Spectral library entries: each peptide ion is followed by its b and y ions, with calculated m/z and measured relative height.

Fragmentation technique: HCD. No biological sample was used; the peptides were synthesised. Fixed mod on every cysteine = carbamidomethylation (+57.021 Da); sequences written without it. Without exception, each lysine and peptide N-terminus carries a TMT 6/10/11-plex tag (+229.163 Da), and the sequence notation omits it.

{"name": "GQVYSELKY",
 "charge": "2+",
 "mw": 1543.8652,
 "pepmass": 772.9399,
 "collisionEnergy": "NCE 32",
 "m_z": [287.192,415.250,514.319,539.339,652.423,677.382,682.403,764.414,781.466,868.498,893.457,1006.541,1031.561,1130.630,1258.688],
 "i": [28,82,69,46,46,50,100,77,23,53,58,33,53,22,8],
 "assignment": ["b1","b2","b3","y2","y3","b4","b8²⁺","b5","y4","y5","b6","b7","y6","y7","y8"]}

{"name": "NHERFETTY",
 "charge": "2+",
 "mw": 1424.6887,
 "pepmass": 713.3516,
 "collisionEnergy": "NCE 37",
 "m_z": [182.081,283.129,344.213,383.712,481.272,521.767,572.291,610.315,622.815,816.389,945.431,1082.490],
 "i": [46,35,83,59,76,100,19,91,41,72,35,89],
 "assignment": ["y1","y2","b1","b4²⁺","b2","b6²⁺","b7²⁺","b3","b8²⁺","y6","y7","y8"]}

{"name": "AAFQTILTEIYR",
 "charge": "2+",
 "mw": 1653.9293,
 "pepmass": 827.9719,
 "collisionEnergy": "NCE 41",
 "m_z": [175.119,301.207,338.182,372.244,451.266,519.313,580.309,647.371,681.357,748.419,794.441,861.503,907.525,974.587,1008.572,1075.635,1136.631,1204.677,1283.699,1317.762,1354.737,1480.825],
 "i": [86,100,22,79,46,47,9,52,16,78,16,40,14,17,15,7,11,7,15,2,13,4],
 "assignment": ["y1","b1","y2","b2","y3","b3","y4","b4","y5","b5","y6","b6","y7","b7","y8","b8","y9","b9","y10","b10","y11","b11"]}

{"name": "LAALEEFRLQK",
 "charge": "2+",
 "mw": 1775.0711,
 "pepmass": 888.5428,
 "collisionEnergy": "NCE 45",
 "m_z": [343.254,376.276,414.291,460.798,485.328,504.334,525.319,580.337,598.413,617.418,646.382,727.455,773.519,856.498,920.588,1003.566,1049.630,1159.667,1178.673,1272.751,1291.757,1362.794,1433.831],
 "i": [99,46,100,3,93,30,2,7,45,33,2,50,6,40,31,16,13,5,7,3,9,11,15],
 "assignment": ["b1","y1","b2","y5²⁺","b3","y2","y6²⁺","b8²⁺","b4","y3","y8²⁺","b5","y4","b6","y5","b7","y6","b8","y7","b9","y8","y9","y10"]}

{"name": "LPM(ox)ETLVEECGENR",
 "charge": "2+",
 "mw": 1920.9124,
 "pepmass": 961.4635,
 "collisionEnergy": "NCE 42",
 "m_z": [175.119,289.162,343.254,418.204,440.307,475.226,635.257,716.385,764.299,817.433,893.342,930.517,992.410,1105.494,1206.542,1335.584],
 "i": [39,47,100,4,6,13,36,3,24,3,14,2,13,17,12,7],
 "assignment": ["y1","y2","b1","y3","b2","y4","y5","b4","y6","b5","y7","b6","y8","y9","y10","y11"]}

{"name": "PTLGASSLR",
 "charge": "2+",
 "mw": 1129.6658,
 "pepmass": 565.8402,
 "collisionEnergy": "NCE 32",
 "m_z": [175.119,288.203,327.223,375.235,428.271,462.267,533.304,541.355,590.326,598.376,669.413,703.410,756.445,804.457,843.477,956.561],
 "i": [97,8,2,6,27,5,7,29,50,38,50,28,50,32,100,58],
 "assignment": ["y1","y2","b1","y3","b2","y4","y5","b3","y6","b4","b5","y7","b6","y8","b7","b8"]}

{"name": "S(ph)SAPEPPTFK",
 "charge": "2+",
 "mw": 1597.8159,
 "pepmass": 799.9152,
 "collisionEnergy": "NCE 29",
 "m_z": [376.276,397.169,409.752,484.201,522.800,523.344,555.238,624.392,721.445,781.333,818.497,947.540,1044.593,1115.630,1202.662],
 "i": [26,14,11,6,2,9,32,4,12,29,100,3,35,6,6],
 "assignment": ["y1","b1","y5²⁺","b2","y7²⁺","y2","b3","y3","y4","b5","y5","y6","y7","y8","y9"]}